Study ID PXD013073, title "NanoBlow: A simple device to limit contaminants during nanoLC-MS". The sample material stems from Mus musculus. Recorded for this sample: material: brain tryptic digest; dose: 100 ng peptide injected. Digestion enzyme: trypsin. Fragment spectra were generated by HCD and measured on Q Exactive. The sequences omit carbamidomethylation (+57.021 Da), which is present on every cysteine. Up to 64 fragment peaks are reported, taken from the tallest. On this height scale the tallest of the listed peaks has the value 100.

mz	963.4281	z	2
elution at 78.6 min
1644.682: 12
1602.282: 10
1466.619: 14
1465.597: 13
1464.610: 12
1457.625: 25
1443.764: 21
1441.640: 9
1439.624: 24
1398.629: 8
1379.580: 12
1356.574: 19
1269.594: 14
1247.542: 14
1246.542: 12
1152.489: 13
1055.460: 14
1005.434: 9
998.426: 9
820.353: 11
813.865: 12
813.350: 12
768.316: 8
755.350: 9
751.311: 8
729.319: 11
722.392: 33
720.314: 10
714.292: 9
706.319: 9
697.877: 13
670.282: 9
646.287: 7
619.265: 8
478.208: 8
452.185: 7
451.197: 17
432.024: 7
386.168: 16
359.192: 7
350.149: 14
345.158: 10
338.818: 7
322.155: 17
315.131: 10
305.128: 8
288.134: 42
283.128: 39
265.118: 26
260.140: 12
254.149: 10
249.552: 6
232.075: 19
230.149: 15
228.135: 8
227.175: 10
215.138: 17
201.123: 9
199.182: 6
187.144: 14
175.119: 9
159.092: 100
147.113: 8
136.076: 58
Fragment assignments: 283.128 -> y2 +YT, 230.149 -> b2 +TK, 359.192 -> b3 +E, 619.265 -> b5 +EM, 706.319 -> b6 +S, 820.353 -> b7 +N, 1005.434 -> b9 +AN, 1152.489 -> b10 +F, 1356.574 -> b12 +GF, 1457.625 -> b13 +T, 729.319 -> b13++, 265.118 -> y2-H2O, 451.197 -> y3-H2O, 670.282 -> b12-NH3++, 1439.624 -> b13-H2O, 720.314 -> b13-H2O++, 813.350 -> b14-H2O++, 260.140 -> int. TW-CO, 288.134 -> int. TW, 322.155 -> int. WY-CO, 350.149 -> int. WY, 136.076 -> imm Y, 159.092 -> imm W
Assignment: TKEEMSNANFGFTWYT, probability 99%
Mods: none
Intensity explained: 52%
Bond coverage: 10 of 15
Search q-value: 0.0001
Protein's organism: Mus musculus
Order not fixed by the main ion series: T1-K2, E4-M5, A8-N9, G11-F12, Y15-T16